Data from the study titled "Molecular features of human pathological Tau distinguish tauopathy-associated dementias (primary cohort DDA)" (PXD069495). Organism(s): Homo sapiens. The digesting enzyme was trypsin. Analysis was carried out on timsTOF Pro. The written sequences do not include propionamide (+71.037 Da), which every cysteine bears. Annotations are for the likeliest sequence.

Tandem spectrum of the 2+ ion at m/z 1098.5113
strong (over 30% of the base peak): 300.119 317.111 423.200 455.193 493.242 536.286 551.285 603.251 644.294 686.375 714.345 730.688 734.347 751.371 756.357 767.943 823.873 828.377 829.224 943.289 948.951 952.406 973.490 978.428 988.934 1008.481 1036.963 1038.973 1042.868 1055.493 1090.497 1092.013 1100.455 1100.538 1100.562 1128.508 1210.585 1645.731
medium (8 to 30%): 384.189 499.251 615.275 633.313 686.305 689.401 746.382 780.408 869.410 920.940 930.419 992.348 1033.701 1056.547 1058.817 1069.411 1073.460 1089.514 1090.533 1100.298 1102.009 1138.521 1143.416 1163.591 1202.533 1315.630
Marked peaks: 551.285 = y_5, 714.345 = y_6 +Y, 930.419 = y_8 +SE, 1202.533 = y_11 +SGQ, 948.951 = y_19++, 300.119 = b_3 +SPN(deam), 1645.731 = b_17
Suggested sequence: SPN(deam)GPSPIATASGQSEYGFAEK
Probability correct: 0.75